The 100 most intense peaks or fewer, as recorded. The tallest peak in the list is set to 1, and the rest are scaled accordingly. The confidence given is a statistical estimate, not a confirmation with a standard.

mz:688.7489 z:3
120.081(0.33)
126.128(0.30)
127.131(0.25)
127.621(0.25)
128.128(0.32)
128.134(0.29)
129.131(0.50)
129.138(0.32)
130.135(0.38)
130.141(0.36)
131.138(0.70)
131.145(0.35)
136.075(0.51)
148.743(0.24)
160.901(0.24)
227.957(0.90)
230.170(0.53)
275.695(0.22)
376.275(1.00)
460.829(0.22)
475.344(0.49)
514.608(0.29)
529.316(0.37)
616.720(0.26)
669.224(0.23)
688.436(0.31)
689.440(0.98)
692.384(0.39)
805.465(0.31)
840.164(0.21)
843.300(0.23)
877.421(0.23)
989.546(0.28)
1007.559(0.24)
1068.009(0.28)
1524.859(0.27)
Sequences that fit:
1) (+229.16)-GLEYLTTIDQLLVK(+229.16), probability 0.90
Modifications: a TMT 6/10/11-plex tag on the N-terminus and a TMT 6/10/11-plex tag on K14
Chemical formula: C90[13C]8H164N18[15N]2O27
Calculated mass: 2063.2284 Da
Matched intensity: 58%
Bond coverage: 6 of 13
Protein: Phospholipid scramblase (scramb1, Q9VT88)
Stretches of unproven order: G1-E3, I8-L12
Marked peaks:
ion	m/z
tag reporter	126.128
tag reporter	127.131
tag reporter	128.128
tag reporter	128.134
tag reporter	129.131
tag reporter	129.138
tag reporter	130.135
tag reporter	130.141
tag reporter	131.138
tag reporter	131.145
imm Y	136.075
tag ion	230.170
y1+	376.275
y2+	475.344
b3+	529.316
b4+	692.384
b5+	805.465
b7-H2O+	989.546
b7+	1007.559

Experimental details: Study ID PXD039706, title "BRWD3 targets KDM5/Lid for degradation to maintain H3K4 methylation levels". Species of origin: Drosophila melanogaster. Experimental condition: material: embryos; time: 18-24 h after egg laying; extract: anti-HA immunoprecipitation; mixed conditions: BRWD3-HA IP and Oregon-R control IP, 3 replicates each. For digestion, trypsin was used. Spectra from Orbitrap Fusion, fragmentation method HCD.